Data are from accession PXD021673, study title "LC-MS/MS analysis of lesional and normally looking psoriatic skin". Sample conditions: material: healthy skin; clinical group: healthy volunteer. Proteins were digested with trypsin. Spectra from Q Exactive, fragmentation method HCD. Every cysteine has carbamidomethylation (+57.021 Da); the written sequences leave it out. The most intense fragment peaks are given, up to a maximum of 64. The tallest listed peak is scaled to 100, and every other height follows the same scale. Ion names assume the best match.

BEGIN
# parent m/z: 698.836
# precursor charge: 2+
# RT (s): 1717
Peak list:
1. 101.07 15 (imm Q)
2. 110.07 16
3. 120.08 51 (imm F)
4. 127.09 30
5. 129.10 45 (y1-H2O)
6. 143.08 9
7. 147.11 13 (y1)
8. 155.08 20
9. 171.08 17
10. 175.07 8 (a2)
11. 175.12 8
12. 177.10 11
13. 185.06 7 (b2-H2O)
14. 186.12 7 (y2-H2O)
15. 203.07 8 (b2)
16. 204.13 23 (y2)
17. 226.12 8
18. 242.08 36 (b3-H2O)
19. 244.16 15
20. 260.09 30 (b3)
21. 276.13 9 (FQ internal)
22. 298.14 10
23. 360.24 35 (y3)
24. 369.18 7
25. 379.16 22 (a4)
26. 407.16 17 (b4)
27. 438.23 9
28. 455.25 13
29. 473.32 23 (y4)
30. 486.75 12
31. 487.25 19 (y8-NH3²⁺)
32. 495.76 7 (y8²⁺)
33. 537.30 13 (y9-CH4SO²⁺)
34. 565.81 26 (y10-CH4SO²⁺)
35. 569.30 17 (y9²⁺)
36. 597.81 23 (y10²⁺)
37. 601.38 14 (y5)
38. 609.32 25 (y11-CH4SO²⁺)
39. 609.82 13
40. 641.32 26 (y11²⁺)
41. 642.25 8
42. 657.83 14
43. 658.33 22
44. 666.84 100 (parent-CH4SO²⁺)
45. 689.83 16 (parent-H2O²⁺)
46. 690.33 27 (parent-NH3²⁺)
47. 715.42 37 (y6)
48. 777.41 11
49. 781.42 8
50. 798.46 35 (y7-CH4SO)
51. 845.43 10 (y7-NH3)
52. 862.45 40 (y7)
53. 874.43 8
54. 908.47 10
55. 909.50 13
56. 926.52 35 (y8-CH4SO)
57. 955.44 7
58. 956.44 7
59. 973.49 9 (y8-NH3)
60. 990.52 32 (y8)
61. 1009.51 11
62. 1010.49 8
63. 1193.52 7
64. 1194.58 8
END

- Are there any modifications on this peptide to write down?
  Yes. Modification list: oxidation on M6.

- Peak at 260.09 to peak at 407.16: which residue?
  They sit 147.07 apart, and that matches phenylalanine (F) (residue mass 147.07).

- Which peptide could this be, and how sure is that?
  DSGFQM[+15.9949]NQLRGK - 99%

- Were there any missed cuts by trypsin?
  Number missed: 1, directly after R10.